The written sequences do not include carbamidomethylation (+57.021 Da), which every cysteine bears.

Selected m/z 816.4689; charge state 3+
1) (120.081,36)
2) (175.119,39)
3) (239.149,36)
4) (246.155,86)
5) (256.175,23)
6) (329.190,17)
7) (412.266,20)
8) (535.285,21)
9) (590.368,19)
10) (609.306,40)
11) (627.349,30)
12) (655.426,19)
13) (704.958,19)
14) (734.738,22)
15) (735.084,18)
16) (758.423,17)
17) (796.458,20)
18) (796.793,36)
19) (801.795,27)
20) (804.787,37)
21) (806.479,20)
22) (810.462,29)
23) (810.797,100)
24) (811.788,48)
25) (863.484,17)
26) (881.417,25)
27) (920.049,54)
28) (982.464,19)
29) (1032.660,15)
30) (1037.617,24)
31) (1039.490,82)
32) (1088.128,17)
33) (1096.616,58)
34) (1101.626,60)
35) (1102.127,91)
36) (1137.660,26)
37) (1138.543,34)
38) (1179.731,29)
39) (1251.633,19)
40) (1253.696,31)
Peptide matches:
- VRGLQLRLLFLVGTASNPHEAR	0.90
Formula: C109H183N35O29 | Calculated mass: 2446.3921 Da | Mass error: -2.9 ppm | Protein: N-acetyllactosaminide beta-1,3-N-acetylglucosaminyltransferase 3 (B3GNT3, Q9Y2A9) | Position in protein: 136-157 | Order not fixed by the main ion series: V1-R2, G3-R7, L8-F10, A15-N17, P18-E20
What each peak is:
1) (120.081,36) = b2-NH3^2
2) (175.119,39) = y1
3) (239.149,36) = b2-NH3
4) (246.155,86) = y2
5) (256.175,23) = b2
6) (329.190,17) = n/a
7) (412.266,20) = b7^2
8) (535.285,21) = n/a
9) (590.368,19) = b10-NH3^2
10) (609.306,40) = y5
11) (627.349,30) = n/a
12) (655.426,19) = b11^2
13) (704.958,19) = b12^2
14) (734.738,22) = n/a
15) (735.084,18) = n/a
16) (758.423,17) = n/a
17) (796.458,20) = n/a
18) (796.793,36) = n/a
19) (801.795,27) = n/a
20) (804.787,37) = n/a
21) (806.479,20) = n/a
22) (810.462,29) = precursor-H2O^3
23) (810.797,100) = precursor-NH3^3
24) (811.788,48) = n/a
25) (863.484,17) = n/a
26) (881.417,25) = y8
27) (920.049,54) = b17^2
28) (982.464,19) = y9
29) (1032.660,15) = b9-NH3
30) (1037.617,24) = n/a
31) (1039.490,82) = y10
32) (1088.128,17) = n/a
33) (1096.616,58) = y20^2
34) (1101.626,60) = b20^2
35) (1102.127,91) = b20^2 isotope
36) (1137.660,26) = n/a
37) (1138.543,34) = y11
38) (1179.731,29) = b10-NH3
39) (1251.633,19) = y12
40) (1253.696,31) = n/a

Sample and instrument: Sample organism: Homo sapiens. Digestion of the proteins employed trypsin. Fragment ions were generated by HCD.